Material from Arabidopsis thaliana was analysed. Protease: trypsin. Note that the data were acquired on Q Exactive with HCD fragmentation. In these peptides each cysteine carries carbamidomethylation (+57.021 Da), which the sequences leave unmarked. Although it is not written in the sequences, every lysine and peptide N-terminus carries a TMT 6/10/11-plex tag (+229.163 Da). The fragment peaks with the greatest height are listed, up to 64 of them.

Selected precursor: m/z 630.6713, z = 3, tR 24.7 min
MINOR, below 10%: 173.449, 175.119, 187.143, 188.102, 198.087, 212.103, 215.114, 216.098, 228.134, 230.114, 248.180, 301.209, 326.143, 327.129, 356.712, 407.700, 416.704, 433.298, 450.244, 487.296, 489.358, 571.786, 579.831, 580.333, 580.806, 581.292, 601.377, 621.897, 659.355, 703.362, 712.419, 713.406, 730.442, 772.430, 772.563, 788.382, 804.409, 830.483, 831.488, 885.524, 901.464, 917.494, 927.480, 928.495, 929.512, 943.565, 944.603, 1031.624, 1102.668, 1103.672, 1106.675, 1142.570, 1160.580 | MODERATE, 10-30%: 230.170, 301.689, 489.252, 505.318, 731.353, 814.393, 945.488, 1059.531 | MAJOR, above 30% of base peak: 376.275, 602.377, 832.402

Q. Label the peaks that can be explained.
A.
mz,ion
188.102,NT-CO internal
198.087,NT-H2O internal
212.103,TQ-H2O internal
216.098,NT internal
228.134,LN internal
230.114,TQ internal
230.170,whole tag
301.209,b1
301.689,y3 2+
356.712,y4-H2O 2+
376.275,y1
487.296,b2
505.318,y2
580.333,y8 2+
602.377,y3
703.362,a4
712.419,y4-H2O
713.406,y4-NH3
730.442,y4
731.353,b4
804.409,a5
814.393,b5-H2O
831.488,y5
832.402,b5
917.494,a6
927.480,b6-H2O
928.495,y6-NH3
945.488,b6
1059.531,b7
1142.570,b8-H2O
1160.580,b8

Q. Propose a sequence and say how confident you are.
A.
  AWDETLNTQPEK | 0.99